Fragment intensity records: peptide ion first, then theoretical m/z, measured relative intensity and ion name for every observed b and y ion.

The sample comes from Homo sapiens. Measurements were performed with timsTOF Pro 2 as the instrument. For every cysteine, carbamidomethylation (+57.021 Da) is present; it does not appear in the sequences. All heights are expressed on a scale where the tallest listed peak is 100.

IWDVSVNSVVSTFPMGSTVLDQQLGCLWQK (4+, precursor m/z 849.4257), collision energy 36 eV
300.171	59	b2
415.198	54	b3
452.739	56	y7^2
461.251	73	y3
514.266	55	b4
516.768	63	y8^2
574.335	40	y4
700.366	7	b6
734.365	53	y5
791.387	53	y6
814.409	69	b7
901.441	17	b8
904.471	79	y7
980.985	5	y17^2
1000.510	67	b9
1032.530	57	y8
1054.519	43	y18^2
1099.578	11	b10
1105.043	100	y19^2
1148.559	39	y20^2
1160.588	45	y9
1198.093	70	y21^2
1275.615	44	y10

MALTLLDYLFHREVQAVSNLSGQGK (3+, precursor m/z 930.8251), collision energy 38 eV
530.301	75	b5
658.844	7	y13^2
703.373	66	y7
758.412	18	b7
790.405	67	y8
805.424	78	y15^2
851.953	74	b14^2
1001.035	45	b17^2
1017.032	93	y18^2
1074.545	100	y19^2
1088.569	49	y11
1101.572	62	b19^2
1131.087	68	y20^2
1187.629	43	y21^2
1238.153	49	y22^2
1294.695	99	y23^2

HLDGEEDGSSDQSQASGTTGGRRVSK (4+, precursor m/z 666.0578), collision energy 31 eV
251.150	89	b2
366.177	36	b3
427.170	54	b8^2
470.686	79	b9^2
509.791	15	y10^2
552.241	66	b5
588.826	54	y12^2
635.745	48	b12^2
652.855	74	y13^2
679.261	15	b13^2
681.284	88	b6
696.371	100	y14^2
760.400	90	y15^2
796.311	69	b7
817.914	56	y16^2
853.332	46	b8
861.430	46	y17^2
904.946	55	y18^2
940.364	59	b9
1027.396	19	b10
1142.423	23	b11
1270.482	41	b12

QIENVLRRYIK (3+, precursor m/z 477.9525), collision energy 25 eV
242.150	26	b2
423.260	20	y3
424.777	20	y6^2
474.311	30	y7^2
531.333	57	y8^2
586.830	29	b9^2
595.854	100	y9^2
652.396	27	y10^2

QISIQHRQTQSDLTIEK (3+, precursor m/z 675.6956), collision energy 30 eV
276.155	95	y2
659.852	98	y11^2
711.858	45	b12^2
728.381	55	y12^2
792.410	100	y13^2
805.430	62	y7
818.924	89	b14^2
892.469	86	y15^2
949.010	54	y16^2

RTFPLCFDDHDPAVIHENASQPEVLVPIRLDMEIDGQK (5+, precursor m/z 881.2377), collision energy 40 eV
702.804	100	b11^2
707.872	36	y12^2
757.406	55	y13^2
775.392	66	b6
892.925	59	b15^2
922.460	68	b7
928.003	36	y16^2
976.530	99	y17^2
1037.487	17	b8
1040.559	55	y18^2
1084.075	69	y19^2
1162.032	64	b20^2
1176.615	79	y21^2
1404.600	41	b11

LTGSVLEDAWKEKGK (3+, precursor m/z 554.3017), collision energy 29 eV
332.229	11	y3
359.193	14	b4
461.272	18	y4
481.259	17	y8^2
545.780	20	y9^2
589.367	16	y5
602.322	16	y10^2
651.856	30	y11^2
665.338	23	b12^2
695.372	35	y12^2
723.883	100	y13^2
774.407	51	y14^2
775.446	18	y6
846.483	13	y7
961.510	14	y8
1072.531	9	b10
1090.553	9	y9
1203.637	14	y10

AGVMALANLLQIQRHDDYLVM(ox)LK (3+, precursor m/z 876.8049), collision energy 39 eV
228.134	81	b3
260.197	59	y2
359.175	74	b4
430.212	68	b5
506.301	60	y4
543.296	75	b6
614.333	100	b7
619.385	65	y5
782.448	53	y6
894.477	68	y14^2
897.475	6	y7
954.544	60	b10
1005.515	71	b18^2
1008.041	75	y16^2
1043.559	56	y17^2
1100.101	69	y18^2
1135.620	34	y19^2
1185.109	65	b21^2
1195.687	25	b12
1250.674	96	y21^2

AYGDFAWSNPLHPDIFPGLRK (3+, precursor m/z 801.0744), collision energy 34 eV
235.108	5	b2
292.129	49	b3
407.156	47	b4
521.806	67	y9^2
554.225	41	b5
570.372	62	y5
625.262	40	b6
695.404	61	y12^2
717.441	34	y6
752.425	57	y13^2
786.349	56	b14^2
795.941	46	y14^2
811.341	65	b7
830.525	42	y7
842.891	50	b15^2
888.981	59	y15^2
924.499	70	y16^2
998.034	100	y17^2
1012.416	39	b9
1042.604	34	y9
1055.547	92	y18^2
1084.058	60	y19^2
1165.589	60	y20^2
1179.663	48	y10
1222.553	49	b11
1359.612	35	b12